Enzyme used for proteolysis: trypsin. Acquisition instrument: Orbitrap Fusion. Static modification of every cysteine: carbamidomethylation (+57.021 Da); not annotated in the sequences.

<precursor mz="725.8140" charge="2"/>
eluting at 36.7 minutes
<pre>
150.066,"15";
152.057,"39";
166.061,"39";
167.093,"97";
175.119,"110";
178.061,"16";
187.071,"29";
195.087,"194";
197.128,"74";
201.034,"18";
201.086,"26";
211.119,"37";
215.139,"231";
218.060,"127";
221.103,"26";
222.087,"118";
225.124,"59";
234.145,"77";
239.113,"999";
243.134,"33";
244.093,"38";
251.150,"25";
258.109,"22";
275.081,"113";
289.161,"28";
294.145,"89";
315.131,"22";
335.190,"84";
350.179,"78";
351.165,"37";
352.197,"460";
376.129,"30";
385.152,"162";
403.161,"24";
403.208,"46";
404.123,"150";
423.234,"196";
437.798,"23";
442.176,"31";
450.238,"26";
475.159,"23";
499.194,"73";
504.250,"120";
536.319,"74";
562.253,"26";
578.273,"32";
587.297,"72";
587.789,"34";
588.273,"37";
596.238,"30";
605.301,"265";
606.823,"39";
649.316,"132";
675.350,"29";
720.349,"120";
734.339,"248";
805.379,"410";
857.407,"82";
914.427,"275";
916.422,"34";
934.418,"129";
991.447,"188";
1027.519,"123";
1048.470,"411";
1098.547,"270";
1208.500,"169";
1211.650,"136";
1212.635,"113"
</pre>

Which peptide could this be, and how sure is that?
1. ELCGGEAETTNNR [almost certain, 99%]

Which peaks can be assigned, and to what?
y(1) (175.119) | a(2) (215.139) | b(2)-H2O (225.124) | b(2) (243.134) | internal GGE (244.093) | internal GEA (258.109) | internal CGG (275.081) | y(2) (289.161) | internal GGEA (315.131) | b(3)-H2O (385.152) | b(3) (403.161) | y(3) (403.208) | internal CGGE (404.123) | b(4)-H2O (442.176) | b(5)-H2O (499.194) | y(4) (504.250) | y(5)-H2O (587.297) | y(5)-NH3 (588.273) | y(11)-NH3²⁺ (596.238) | y(5) (605.301) | y(6) (734.339) | y(7) (805.379) | y(8)-H2O (916.422) | y(8) (934.418) | y(9) (991.447) | y(10) (1048.470) | y(11) (1208.500)
Probable co-eluting peptide: THIALGHAAQDTSK, 2+, precursor 725.38. Ions: y(2) (234.145) | b(2) (239.113) | y(3) (335.190) | b(3) (352.197) | b(4) (423.234) | b(5) (536.319) | y(6) (649.316) | y(7) (720.349) | y(8) (857.407) | y(9) (914.427) | y(10) (1027.519) | y(11) (1098.547)